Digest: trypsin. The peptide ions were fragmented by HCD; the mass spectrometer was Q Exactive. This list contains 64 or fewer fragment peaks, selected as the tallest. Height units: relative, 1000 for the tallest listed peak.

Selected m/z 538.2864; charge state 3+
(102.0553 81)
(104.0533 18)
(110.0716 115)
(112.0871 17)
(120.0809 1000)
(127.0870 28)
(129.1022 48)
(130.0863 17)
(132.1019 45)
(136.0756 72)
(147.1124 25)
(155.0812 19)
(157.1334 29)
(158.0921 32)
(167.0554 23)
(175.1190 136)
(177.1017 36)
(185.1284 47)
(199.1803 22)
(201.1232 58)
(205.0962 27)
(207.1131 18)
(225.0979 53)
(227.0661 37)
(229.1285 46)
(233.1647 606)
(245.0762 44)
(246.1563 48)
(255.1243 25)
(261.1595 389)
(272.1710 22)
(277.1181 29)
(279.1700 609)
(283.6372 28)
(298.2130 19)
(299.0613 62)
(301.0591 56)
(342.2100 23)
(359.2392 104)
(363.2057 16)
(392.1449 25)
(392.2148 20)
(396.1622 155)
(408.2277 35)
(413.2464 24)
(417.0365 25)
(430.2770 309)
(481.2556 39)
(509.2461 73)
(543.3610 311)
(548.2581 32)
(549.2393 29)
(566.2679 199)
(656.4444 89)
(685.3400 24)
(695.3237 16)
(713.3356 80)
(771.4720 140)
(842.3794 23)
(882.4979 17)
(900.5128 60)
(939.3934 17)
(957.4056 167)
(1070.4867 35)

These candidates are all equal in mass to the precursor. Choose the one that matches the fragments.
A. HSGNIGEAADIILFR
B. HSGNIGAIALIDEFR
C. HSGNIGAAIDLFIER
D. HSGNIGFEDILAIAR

HSGNIGFEDILAIAR, candidate D.

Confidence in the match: 99%
Annotated peaks:
175.1190 → y1+
246.1563 → y2+
359.2392 → y3+
430.2770 → y4+
543.3610 → y5+
656.4444 → y6+
771.4720 → y7+
900.5128 → y8+
225.0979 → b2+
396.1622 → b4+
509.2461 → b5+
255.1243 → b5++
566.2679 → b6+
283.6372 → b6++
713.3356 → b7+
842.3794 → b8+
957.4056 → b9+
1070.4867 → b10+
158.0921 → y1-NH3+
229.1285 → y2-NH3+
342.2100 → y3-NH3+
413.2464 → y4-NH3+
882.4979 → y8-H2O+
548.2581 → b6-H2O+
549.2393 → b6-NH3+
695.3237 → b7-H2O+
939.3934 → b9-H2O+
685.3400 → a7+
157.1334 → int(LA-CO)
177.1017 → int(GF-CO)
185.1284 → int(LA)
205.0962 → int(GF)
227.0661 → int(ED-H2O)
245.0762 → int(ED)
277.1181 → int(FE)
298.2130 → int(ILA)
392.1449 → int(FED)
102.0553 → imm E
110.0716 → imm H
112.0871 → imm R-NH3
120.0809 → imm F